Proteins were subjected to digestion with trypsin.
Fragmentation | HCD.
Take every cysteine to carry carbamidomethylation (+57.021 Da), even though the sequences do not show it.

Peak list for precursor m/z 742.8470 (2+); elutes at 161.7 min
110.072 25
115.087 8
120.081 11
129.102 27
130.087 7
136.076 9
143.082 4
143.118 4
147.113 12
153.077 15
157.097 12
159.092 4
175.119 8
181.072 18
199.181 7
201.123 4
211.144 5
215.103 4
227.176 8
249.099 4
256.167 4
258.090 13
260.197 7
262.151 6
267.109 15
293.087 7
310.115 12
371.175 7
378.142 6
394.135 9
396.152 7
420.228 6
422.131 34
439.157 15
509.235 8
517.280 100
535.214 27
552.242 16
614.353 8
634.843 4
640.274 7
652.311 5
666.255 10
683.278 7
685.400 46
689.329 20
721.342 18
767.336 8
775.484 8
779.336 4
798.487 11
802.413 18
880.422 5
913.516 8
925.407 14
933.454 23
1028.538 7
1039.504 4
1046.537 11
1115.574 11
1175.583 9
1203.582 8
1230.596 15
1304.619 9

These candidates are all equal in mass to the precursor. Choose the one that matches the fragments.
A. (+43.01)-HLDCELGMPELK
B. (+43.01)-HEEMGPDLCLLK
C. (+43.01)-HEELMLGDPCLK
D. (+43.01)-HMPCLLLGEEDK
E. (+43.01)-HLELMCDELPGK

Answer: C
The matched b and y ions number 4 for A, 8 for B, 15 for C, 3 for D and 3 for E.

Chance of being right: 0.99
Marked peaks: 517.280 -> y4; 129.102 -> y1-H2O; 110.072 -> H immonium; 933.454 -> y8; 689.329 -> y6; 802.413 -> y7; 181.072 -> b1; 552.242 -> b4; 153.077 -> a1; 439.157 -> b3; 258.090 -> int PC; 147.113 -> y1; 310.115 -> b2; 1046.537 -> y9; 1175.583 -> y10; 1304.619 -> y11; 371.175 -> int PCL; 130.087 -> y1-NH3; 683.278 -> b5; 260.197 -> y2; 420.228 -> y3